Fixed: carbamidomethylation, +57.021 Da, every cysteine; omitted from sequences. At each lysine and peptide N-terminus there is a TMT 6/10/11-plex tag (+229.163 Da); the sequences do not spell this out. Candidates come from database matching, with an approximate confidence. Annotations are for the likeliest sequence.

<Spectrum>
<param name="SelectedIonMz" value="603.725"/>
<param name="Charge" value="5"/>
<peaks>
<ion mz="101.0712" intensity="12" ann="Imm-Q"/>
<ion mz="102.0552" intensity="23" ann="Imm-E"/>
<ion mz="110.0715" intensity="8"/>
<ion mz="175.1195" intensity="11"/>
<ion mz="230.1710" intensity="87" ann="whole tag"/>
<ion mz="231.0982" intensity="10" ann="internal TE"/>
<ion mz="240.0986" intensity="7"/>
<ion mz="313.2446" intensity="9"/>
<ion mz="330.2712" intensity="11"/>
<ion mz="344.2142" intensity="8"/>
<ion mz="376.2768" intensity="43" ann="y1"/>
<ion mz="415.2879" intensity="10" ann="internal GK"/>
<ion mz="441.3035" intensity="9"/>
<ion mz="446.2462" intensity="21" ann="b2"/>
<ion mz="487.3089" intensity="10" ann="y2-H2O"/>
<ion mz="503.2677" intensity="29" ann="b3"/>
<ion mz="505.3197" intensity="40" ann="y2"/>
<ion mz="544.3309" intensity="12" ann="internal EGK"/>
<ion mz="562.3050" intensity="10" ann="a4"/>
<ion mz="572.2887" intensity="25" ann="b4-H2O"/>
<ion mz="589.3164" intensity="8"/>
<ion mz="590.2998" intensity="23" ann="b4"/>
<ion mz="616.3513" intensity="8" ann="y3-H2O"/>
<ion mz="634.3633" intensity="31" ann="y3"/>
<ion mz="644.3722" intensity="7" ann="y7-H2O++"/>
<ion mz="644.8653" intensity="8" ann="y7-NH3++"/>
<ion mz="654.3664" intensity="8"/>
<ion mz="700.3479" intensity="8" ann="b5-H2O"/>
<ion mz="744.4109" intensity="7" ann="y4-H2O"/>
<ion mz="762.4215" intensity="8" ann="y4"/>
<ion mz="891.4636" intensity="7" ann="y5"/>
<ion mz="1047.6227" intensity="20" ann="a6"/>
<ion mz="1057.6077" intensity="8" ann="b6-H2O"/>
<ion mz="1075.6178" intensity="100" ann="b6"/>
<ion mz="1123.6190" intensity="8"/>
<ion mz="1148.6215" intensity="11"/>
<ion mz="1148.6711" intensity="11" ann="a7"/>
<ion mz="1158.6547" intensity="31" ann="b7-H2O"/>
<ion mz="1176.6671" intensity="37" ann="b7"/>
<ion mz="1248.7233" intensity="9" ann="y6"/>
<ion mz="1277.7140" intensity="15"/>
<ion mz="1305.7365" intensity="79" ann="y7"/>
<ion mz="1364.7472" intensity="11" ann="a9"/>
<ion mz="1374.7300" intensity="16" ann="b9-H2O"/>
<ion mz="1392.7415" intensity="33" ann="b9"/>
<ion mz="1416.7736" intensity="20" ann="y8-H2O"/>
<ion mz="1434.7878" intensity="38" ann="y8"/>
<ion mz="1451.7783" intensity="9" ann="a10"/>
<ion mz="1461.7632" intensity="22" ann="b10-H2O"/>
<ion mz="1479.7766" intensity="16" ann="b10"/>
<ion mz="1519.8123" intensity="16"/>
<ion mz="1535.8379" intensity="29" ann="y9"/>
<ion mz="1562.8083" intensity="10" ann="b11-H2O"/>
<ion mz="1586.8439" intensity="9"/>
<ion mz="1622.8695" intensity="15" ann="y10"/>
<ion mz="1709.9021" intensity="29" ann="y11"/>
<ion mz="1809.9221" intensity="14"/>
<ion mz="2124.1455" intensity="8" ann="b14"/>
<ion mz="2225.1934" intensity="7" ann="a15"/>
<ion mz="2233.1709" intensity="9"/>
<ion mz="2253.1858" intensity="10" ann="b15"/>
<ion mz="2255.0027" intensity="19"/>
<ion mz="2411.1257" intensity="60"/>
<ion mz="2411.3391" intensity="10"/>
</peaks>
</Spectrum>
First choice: TDGSQKTESSTEGKEQEEK
ID confidence: confident, 99%
Next best: none in contention
Share of listed intensity explained: 80%
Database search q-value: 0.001
From protein: Matrin-3 (MATR3, P43243)
Neutral mass: 3013.589 Da

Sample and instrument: Taxon: Homo sapiens. Digest: trypsin. For these measurements the instrument was Q Exactive HF-X. Fragment peaks have been charge-reduced to 1+ wherever their charge could be determined.